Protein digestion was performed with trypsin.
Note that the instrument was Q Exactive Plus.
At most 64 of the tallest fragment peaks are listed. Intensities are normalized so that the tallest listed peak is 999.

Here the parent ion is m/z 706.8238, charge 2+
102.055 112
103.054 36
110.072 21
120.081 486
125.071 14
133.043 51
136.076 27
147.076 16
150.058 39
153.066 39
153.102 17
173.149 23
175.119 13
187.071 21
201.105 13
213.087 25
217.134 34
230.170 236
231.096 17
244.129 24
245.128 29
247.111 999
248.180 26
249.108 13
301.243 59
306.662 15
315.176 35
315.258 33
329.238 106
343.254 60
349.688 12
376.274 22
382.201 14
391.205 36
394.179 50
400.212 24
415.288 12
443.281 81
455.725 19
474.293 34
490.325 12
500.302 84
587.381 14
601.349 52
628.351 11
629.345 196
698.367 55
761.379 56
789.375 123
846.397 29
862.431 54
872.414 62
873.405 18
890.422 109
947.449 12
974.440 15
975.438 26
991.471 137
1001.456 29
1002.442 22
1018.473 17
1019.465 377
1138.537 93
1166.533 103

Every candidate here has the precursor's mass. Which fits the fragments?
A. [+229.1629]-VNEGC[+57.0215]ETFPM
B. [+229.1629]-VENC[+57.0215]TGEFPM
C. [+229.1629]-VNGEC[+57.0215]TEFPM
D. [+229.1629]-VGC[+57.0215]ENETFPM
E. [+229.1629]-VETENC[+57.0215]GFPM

Option C.

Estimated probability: 99%
Assigned peaks:
150.06  y1
247.11  y2
394.18  y3
329.24  b1
443.28  b2
500.30  b3
629.35  b4
789.38  b5
890.42  b6
1019.47  b7
1166.53  b8
872.41  b6-H2O
1001.46  b7-H2O
1002.44  b7-NH3
301.24  a1
415.29  a2
601.35  a4
761.38  a5
862.43  a6
991.47  a7
1138.54  a8
187.07  int GE
213.09  int TE-H2O
217.13  int FP-CO
231.10  int TE
245.13  int FP
102.06  imm E
120.08  imm F
133.04  imm C(cam)
230.17  intact tag